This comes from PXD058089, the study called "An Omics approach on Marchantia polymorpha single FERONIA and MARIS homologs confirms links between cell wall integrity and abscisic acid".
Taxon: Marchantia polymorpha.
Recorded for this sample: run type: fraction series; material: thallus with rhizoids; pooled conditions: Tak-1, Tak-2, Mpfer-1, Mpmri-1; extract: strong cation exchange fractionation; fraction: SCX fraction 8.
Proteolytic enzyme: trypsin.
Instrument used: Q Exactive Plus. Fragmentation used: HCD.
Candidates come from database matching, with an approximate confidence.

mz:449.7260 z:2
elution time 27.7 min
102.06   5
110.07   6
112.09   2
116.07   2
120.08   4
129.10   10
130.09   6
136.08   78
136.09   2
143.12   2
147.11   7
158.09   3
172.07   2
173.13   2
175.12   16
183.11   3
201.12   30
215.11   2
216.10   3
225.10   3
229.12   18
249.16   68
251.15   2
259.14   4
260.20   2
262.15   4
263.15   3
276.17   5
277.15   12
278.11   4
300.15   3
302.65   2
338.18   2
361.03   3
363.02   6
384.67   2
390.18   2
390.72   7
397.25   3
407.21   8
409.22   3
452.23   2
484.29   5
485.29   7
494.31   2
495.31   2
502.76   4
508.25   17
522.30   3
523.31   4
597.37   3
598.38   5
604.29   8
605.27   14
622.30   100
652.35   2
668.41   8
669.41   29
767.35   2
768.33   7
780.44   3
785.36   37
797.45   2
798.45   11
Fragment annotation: [(175.12, "y1 +R"), (276.17, "y2 +T"), (407.21, "y3 +M"), (508.25, "y4 +T"), (622.30, "y5 +N"), (785.36, "y6 +Y"), (277.15, "b2 +LY"), (158.09, "y1-NH3"), (390.18, "y3-NH3"), (604.29, "y5-H2O"), (302.65, "y5-H2O²⁺"), (767.35, "y6-H2O"), (768.33, "y6-NH3"), (384.67, "y6-NH3²⁺"), (605.27, "b5-H2O"), (249.16, "a2"), (216.10, "internal NT"), (278.11, "internal YN"), (112.09, "Imm-R-NH3"), (136.08, "Imm-Y")]
Assignment: LYNTMTR
Match confidence: 99%
Molecular formula: C38H63N11O12S; Explained intensity: 62%; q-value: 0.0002; Precursor neutral mass: 897.437 Da; Order not fixed by the main ion series: none
Probable second peptide in the scan: VEALSHLK [z=2] - y1 147.11, b2 229.12, y2 260.20, b3 300.15, y3 397.25, y4 484.29, y5 597.37, y6 668.41, y7 797.45